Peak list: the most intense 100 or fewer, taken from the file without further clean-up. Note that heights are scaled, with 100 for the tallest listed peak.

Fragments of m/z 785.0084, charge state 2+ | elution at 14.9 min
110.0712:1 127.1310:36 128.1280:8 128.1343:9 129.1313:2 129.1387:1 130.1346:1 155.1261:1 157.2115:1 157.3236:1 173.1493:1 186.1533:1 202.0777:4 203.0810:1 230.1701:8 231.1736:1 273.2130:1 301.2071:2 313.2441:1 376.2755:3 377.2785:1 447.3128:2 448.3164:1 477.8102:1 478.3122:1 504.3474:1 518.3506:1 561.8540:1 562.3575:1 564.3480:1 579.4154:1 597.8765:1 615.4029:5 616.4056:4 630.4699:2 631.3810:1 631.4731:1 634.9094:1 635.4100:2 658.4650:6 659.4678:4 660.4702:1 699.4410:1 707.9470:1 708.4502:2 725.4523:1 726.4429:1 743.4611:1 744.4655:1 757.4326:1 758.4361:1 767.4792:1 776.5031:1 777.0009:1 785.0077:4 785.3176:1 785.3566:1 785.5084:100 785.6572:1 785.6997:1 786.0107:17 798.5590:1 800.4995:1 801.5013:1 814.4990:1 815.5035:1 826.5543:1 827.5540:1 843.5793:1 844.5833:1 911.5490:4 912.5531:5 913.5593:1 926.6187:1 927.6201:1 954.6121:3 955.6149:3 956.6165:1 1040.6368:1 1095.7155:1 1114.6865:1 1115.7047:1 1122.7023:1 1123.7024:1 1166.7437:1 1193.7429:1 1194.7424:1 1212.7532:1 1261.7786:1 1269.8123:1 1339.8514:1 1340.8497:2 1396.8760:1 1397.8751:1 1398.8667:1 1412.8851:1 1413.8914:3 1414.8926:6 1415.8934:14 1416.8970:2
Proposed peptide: (+229.16)-AK(+229.16)PAQPAAK(+229.16)
Certainty: 99%
Formula: C63[13C]12H128N15[15N]3O17
Mass error: +0.3 ppm
Intensity explained: 38%
Bonds covered: 8 of 8
From protein: Uncharacterized protein (EU348_17480, A0A411DRC1)
Position in protein: 57-65
Measured neutral mass: 1568.002 Da
Peptide ends: one end was not made by the enzyme
Peaks accounted for: 376.28 is y1; 447.31 is y2; 518.35 is y3; 615.40 is y4; 743.46 is y5; 814.50 is y6; 911.55 is y7; 634.91 is y8^2; 301.21 is b1; 658.47 is b2; 826.55 is b4; 954.61 is b5; 477.81 is b5^2; 1122.70 is b7; 561.85 is b7^2; 1193.74 is b8; 273.21 is a1; 630.47 is a2; 798.56 is a4; 926.62 is a5; 785.01 is parent^2; 230.17 is tag ion; 127.13 is tag reporter; 128.13 is tag reporter; 128.13 is tag reporter; 129.13 is tag reporter; 129.14 is tag reporter; 130.13 is tag reporter; 231.17 is tag ion+i; 377.28 is y1+i; 448.32 is y2+i; 478.31 is b5^2+i; 616.41 is y4+i; 631.47 is a2+i; 659.47 is b2+i; 660.47 is b2+2i; 827.55 is b4+i

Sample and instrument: The sample was prepared from Chryseobacterium sp. P567. The proteins underwent trypsin digestion. Instrument used: Orbitrap Exploris 480. Fragmentation used: HCD.